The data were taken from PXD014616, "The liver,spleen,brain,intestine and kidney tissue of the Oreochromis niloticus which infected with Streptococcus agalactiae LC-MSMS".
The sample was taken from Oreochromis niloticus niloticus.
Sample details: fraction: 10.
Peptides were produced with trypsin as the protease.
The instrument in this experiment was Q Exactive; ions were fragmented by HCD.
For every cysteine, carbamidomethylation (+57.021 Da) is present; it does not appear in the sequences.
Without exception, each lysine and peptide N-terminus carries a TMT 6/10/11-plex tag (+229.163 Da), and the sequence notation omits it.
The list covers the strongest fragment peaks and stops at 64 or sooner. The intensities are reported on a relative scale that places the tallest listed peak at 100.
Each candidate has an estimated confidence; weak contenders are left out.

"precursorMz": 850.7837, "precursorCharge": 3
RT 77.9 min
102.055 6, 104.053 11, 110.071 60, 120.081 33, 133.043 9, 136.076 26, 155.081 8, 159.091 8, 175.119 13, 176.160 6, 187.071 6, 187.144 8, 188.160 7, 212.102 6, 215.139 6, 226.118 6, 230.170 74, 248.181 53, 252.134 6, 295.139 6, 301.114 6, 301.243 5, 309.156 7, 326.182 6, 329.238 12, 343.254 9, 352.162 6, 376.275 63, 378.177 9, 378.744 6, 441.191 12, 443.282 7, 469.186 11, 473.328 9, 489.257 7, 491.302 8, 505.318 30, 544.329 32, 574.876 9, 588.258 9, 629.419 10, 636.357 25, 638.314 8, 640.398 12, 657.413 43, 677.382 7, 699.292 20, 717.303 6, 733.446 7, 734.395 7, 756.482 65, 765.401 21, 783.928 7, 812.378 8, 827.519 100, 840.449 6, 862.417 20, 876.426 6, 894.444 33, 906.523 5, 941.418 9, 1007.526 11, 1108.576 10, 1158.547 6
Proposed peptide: VNTIVAPPGGCFTIEEMEK
Conf.: near certain, 99%
Formula: C107[13C]8H186N24[15N]2O34S2
Precursor mass error: +0.7 ppm
Cleavages seen: 13 of 18
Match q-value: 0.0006
Measured neutral mass: 2549.329 Da
Stretches of unproven order: P7-F12
Peak labels:
376.275 y1
505.318 y2
636.357 y3
765.401 y4
894.444 y5
1007.526 y6
1108.576 y7
862.417 y13 2+
329.238 b1
443.282 b2
544.329 b3
657.413 b4
756.482 b5
827.519 b6
876.426 y5-H2O
301.243 a1
629.419 a4
155.081 internal-PG
187.144 internal-TI-CO
212.102 internal-PGG
215.139 internal-TI
252.134 internal-PPG
309.156 internal-PPGG
469.186 internal-PPGGC
102.055 imm. E
104.053 imm. M
120.081 imm. F
133.043 imm. C(cam)
230.170 tag ion